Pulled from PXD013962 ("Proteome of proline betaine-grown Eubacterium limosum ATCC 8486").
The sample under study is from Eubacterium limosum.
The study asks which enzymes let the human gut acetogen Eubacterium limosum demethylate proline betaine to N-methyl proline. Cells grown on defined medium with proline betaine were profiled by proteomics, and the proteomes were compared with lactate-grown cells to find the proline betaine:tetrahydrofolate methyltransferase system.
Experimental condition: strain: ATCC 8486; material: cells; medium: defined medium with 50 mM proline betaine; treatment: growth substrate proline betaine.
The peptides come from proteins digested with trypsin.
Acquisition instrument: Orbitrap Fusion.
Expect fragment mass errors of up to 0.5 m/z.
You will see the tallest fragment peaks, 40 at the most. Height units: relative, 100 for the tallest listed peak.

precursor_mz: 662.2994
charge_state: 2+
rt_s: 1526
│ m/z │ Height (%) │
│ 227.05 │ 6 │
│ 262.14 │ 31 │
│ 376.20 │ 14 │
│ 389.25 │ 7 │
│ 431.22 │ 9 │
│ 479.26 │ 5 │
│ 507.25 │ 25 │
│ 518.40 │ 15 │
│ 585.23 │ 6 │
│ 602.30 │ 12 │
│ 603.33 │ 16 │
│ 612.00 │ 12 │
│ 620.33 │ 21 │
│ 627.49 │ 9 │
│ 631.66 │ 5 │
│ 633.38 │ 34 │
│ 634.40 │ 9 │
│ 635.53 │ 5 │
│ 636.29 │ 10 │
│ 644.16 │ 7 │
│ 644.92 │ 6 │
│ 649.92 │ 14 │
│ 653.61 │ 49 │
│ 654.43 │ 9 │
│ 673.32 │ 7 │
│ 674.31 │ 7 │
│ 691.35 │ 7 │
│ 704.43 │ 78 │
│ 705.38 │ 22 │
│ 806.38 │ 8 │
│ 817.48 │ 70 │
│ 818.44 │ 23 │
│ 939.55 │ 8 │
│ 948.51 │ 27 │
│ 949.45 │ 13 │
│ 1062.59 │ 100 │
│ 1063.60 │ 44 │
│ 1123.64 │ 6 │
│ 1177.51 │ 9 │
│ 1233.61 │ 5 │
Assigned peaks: 262.14 b2, 376.20 b3, 389.25 y3, 479.26 a4, 507.25 b4, 518.40 y4, 602.30 b5-H2O, 603.33 b5-NH3, 612.00 y10++, 620.33 b5, 633.38 y5, 634.40 y5 isotope, 653.61 precursor-H2O++, 673.32 b6-H2O, 674.31 b6-NH3, 691.35 b6, 704.43 y6, 705.38 y6 isotope, 806.38 b7, 817.48 y7, 818.44 y7 isotope, 948.51 y8, 949.45 y8 isotope, 1062.59 y9, 1063.60 y9 isotope, 1177.51 b10
Candidates, best first:
- TC(cam)NMLADEIEK: 0.99
Modified residues: carbamidomethylation on C2
Chemical formula: C53H90N14O21S2
Explained intensity: 86%
Bond coverage: 9 of 10
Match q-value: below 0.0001
Protein's organism: Eubacterium limosum
Observed mass: 1322.584 Da
Order not fixed by the main ion series: I9-E10